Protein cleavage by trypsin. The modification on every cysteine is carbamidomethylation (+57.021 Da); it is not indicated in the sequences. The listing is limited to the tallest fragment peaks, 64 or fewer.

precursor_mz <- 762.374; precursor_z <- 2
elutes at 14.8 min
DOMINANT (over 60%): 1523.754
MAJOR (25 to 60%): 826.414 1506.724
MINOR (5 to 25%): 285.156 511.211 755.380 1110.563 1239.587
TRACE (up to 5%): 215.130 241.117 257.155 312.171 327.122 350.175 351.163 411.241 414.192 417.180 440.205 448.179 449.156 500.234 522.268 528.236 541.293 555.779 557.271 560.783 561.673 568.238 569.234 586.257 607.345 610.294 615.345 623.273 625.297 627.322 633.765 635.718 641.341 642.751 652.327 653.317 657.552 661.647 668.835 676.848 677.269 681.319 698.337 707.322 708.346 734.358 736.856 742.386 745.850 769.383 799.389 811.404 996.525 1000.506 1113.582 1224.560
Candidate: GNLENGIAQSEVHR (0.99)
Modified residues: none
Calculated monoisotopic mass: 1522.7488 Da
Share of listed intensity explained: 59%
Cleavages seen: 8 of 13
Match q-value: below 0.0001
Order taken from the database: G1-N2, G6-I7, S10-E11, V12-R14
Fragment annotation: 411.241 [y3 +VHR], 627.322 [y5 +SE], 755.380 [y6 +Q], 826.414 [y7 +A], 996.525 [y9 +GI], 1110.563 [y10 +N], 555.779 [y10++], 1239.587 [y11 +E], 676.848 [y12++ +L], 285.156 [b3 +GNL], 414.192 [b4 +E], 528.236 [b5 +N], 698.337 [b7 +GI], 769.383 [b8 +A], 610.294 [y5-NH3], 511.211 [b5-NH3], 568.238 [b6-NH3], 681.319 [b7-NH3], 1523.754 [parent]